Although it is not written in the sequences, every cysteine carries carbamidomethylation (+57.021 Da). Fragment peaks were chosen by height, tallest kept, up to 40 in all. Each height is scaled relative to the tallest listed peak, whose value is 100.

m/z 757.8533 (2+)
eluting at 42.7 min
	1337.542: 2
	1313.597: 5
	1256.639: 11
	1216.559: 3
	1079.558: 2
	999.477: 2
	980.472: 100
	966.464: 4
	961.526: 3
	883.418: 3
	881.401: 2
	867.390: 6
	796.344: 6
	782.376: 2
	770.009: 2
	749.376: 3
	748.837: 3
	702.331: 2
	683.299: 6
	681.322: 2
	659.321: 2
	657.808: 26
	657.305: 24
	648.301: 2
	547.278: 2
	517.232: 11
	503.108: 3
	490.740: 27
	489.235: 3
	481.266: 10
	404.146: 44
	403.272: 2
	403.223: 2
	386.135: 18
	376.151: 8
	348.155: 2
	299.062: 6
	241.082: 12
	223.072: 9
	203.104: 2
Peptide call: [Acetyl]-ESYIPTVEDTYR (99%)
Modifications: acetylation on the N-terminus
Molecular formula: C67H99N15O25
Calculated monoisotopic mass: 1513.6937 Da
Precursor mass error: -1.1 ppm
Backbone bonds with an ion: 6 of 11
From protein: GTP-binding protein Di-Ras2 (DIRAS2, Q96HU8)
Organism: Homo sapiens
Measured neutral mass: 1513.692 Da
Ion assignments:
- b2-H2O, 241.082
- b3-H2O, 404.146
- y8 2+, 490.740
- b4-H2O, 517.232
- y9 2+, 547.278
- y5, 683.299
- precursor-H2O 2+, 748.837
- y6, 782.376
- y7, 883.418
- y8, 980.472
- y10, 1256.639

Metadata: In terms of species, the sample is from Homo sapiens. The digestion used trypsin. Note that fragmentation was by HCD.